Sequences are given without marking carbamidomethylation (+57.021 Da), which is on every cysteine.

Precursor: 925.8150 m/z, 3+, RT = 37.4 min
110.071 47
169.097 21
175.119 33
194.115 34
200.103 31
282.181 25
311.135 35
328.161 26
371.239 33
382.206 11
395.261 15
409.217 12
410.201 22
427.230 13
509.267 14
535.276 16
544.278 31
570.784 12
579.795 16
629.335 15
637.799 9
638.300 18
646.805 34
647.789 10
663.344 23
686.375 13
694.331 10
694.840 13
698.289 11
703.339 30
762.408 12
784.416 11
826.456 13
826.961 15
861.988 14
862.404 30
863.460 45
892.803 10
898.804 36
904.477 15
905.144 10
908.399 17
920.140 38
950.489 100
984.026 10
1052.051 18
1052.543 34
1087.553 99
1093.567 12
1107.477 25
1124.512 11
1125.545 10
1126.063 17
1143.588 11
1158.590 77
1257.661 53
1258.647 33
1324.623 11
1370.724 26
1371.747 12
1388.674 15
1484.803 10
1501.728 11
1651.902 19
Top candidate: QAQVVM(+15.99)HDQAPALIVAHSTVYEPVR
Confidence: very strong
Modified residues: oxidation on M6; Error: +2.1 ppm; Matched intensity: 79%; Bonds covered: 17 of 24; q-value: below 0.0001; Order not shown by the fragments: Q1-A2, V5-M6, H7-Q9, P11-A12, Y21-E22, P23-V24
Peaks accounted for:
110.071 47 Imm-H
169.097 21 int(AP)
175.119 33 y1+
194.115 34 ?
200.103 31 b2+
282.181 25 int(PAL)
311.135 35 b3-NH3+
328.161 26 b3+
371.239 33 y3+
382.206 11 ?
395.261 15 ?
409.217 12 b4-H2O+
410.201 22 b4-NH3+
427.230 13 b4+
509.267 14 b5-NH3+
535.276 16 y9-H2O++
544.278 31 y9++
570.784 12 y10-H2O++
579.795 16 y10++
629.335 15 y11++
637.799 9 b12-H2O++
638.300 18 b12-NH3++
646.805 34 b12++
647.789 10 ?
663.344 23 y5+
686.375 13 ?
694.331 10 b13-H2O++
694.840 13 b13-NH3++
698.289 11 ?
703.339 30 b13++
762.408 12 y6+
784.416 11 ?
826.456 13 y15++
826.961 15 y15++ isotope
861.988 14 y16++
862.404 30 ?
863.460 45 y7+
892.803 10 ?
898.804 36 ?
904.477 15 b17-H2O++
905.144 10 ?
908.399 17 b8-NH3+
920.140 38 prec-NH3+++
950.489 100 y8+
984.026 10 ?
1052.051 18 y19++
1052.543 34 y19++ isotope
1087.553 99 y9+
1093.567 12 ?
1107.477 25 b10-NH3+
1124.512 11 b10+
1125.545 10 ?
1126.063 17 ?
1143.588 11 ?
1158.590 77 y10+
1257.661 53 y11+
1258.647 33 ?
1324.623 11 ?
1370.724 26 y12+
1371.747 12 ?
1388.674 15 b13-NH3+
1484.803 10 ?
1501.728 11 b14-NH3+
1651.902 19 y15+

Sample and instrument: The sample was digested using trypsin. Spectra from Q Exactive, fragmentation method HCD.